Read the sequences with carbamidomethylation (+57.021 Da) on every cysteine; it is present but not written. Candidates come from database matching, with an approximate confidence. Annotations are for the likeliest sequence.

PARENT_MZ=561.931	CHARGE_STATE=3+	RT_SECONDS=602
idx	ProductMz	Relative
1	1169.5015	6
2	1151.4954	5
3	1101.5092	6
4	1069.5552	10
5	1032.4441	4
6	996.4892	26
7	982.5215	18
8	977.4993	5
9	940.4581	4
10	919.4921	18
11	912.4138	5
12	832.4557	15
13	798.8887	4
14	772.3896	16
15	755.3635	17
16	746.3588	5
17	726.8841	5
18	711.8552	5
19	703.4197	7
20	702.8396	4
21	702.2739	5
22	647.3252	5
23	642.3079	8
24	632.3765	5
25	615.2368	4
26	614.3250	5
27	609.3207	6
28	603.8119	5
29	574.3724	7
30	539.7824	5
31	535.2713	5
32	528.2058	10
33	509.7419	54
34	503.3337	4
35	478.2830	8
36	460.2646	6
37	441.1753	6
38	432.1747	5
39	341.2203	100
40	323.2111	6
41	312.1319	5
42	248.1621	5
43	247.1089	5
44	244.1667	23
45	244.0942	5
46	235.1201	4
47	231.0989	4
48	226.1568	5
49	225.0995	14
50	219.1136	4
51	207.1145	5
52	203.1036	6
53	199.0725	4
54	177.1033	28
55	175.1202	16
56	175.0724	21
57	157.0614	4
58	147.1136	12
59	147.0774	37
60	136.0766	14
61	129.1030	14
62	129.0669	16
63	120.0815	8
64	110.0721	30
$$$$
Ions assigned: 147.1136 y1 +K | 244.1667 y2 +P | 341.2203 y3 +P | 478.2830 y4 +H | 609.3207 y5 +M | 772.3896 y6 +Y | 982.5215 y8 +PL | 1069.5552 y9 +S | 603.8119 y10^2 +H | 647.3252 y11^2 +S | 711.8552 y12^2 +E | 755.3635 y13^2 +S | 798.8887 y14^2 +S | 175.0724 b2 +SS | 615.2368 b6 | 702.2739 b7 +S | 912.4138 b9 +PL | 129.1030 y1-18 | 226.1568 y2-18 | 323.2111 y3-18 | 702.8396 y12-18^2 | 746.3588 y13-18^2 | 157.0614 b2-18 | 244.0942 b3-18 | 147.0774 a2 | 225.0995 SH internal | 235.1201 HP internal | 312.1319 SHS internal | 432.1747 YMH internal | 441.1753 SESH internal | 642.3079 PLYMH internal | 110.0721 imm. H | 136.0766 imm. Y
Putative peptide: SSSESHSPLYMHPPK
Probability correct: 0.99
Mods: none
Bonds covered: 13 of 14
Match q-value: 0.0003
From protein: B-cell lymphoma 6 protein (BCL6, P41182)
Position in protein: 460-474
Protein's organism: Homo sapiens
Residues the ladder does not order: P8-L9

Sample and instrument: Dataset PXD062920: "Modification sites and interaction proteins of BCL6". The biological material was derived from Homo sapiens. Proteins were cut into peptides with trypsin. Tandem mass spectra were obtained on Orbitrap Fusion Lumos by means of HCD fragmentation.